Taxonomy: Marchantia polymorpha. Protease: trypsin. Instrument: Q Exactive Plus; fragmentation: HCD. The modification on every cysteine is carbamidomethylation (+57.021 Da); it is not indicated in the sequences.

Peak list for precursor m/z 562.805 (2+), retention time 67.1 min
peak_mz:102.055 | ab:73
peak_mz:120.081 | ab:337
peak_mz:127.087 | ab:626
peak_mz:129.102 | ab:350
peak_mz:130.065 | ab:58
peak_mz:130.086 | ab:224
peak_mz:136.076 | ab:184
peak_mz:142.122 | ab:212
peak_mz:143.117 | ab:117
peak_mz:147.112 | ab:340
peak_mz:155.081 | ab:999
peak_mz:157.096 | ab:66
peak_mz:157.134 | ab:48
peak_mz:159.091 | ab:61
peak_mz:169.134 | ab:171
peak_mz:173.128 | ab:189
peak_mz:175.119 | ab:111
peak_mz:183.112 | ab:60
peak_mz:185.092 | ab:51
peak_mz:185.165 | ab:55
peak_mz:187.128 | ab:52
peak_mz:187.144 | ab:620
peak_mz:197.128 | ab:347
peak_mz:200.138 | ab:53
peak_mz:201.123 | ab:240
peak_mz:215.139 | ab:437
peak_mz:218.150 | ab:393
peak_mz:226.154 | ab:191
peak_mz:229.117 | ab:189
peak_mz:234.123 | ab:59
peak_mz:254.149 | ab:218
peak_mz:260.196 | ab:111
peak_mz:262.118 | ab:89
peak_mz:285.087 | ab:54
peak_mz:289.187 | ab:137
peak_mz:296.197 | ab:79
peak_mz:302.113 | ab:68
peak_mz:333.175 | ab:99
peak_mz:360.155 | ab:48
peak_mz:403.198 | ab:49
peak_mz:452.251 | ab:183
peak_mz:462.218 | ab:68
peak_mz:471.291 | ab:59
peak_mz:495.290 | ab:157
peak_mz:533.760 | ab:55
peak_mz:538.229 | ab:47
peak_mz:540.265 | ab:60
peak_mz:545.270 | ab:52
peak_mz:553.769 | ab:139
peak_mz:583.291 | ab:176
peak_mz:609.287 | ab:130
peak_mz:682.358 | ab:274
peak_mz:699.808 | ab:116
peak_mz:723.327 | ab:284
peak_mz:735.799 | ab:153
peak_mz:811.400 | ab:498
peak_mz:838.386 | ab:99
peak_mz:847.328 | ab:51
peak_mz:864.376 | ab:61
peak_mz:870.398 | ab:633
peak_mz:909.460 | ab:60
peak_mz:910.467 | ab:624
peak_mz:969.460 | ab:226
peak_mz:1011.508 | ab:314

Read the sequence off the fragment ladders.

The precursor m/z of 562.805 at charge 2+ translates to a neutral mass of 1123.595 Da.

We read the y series from the C-terminus, starting from water plus a proton (19.018):
y1 147.112: +128.094 = K
y2 218.150: +71.038 = A
y3 289.187: +71.037 = A
y4 452.251: +163.064 = Y
y5 583.291: +131.040 = M
y6 682.358: +99.067 = V
y7 811.400: +129.042 = E
y8 910.467: +99.067 = V
y9 1011.508: +101.041 = T
Whole peptide (MH+) minus the last y ion: 113.09 = L/I

Result: ITVEVMYAAK, 1123.595 Da (calculated). Caveat: nothing in these steps tells L from I.

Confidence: almost certain
What each peak is:
147.112  y1+
218.150  y2+
289.187  y3+
452.251  y4+
583.291  y5+
682.358  y6+
811.400  y7+
910.467  y8+
1011.508  y9+
215.139  b2+
129.102  y1-H2O+
130.086  y1-NH3+
200.138  y2-H2O+
201.123  y2-NH3+
197.128  b2-H2O+
296.197  b3-H2O+
187.144  a2+
229.117  int. VE
360.155  int. EVM
102.055  imm(E)
136.076  imm(Y)
Probable co-eluting peptide: GPVFNFEDAK [z=2] - b2+ 155.081, b3+ 254.149, y3+ 333.175, y4+ 462.218, y5+ 609.287, y6+ 723.327, y7+ 870.398, y8+ 969.460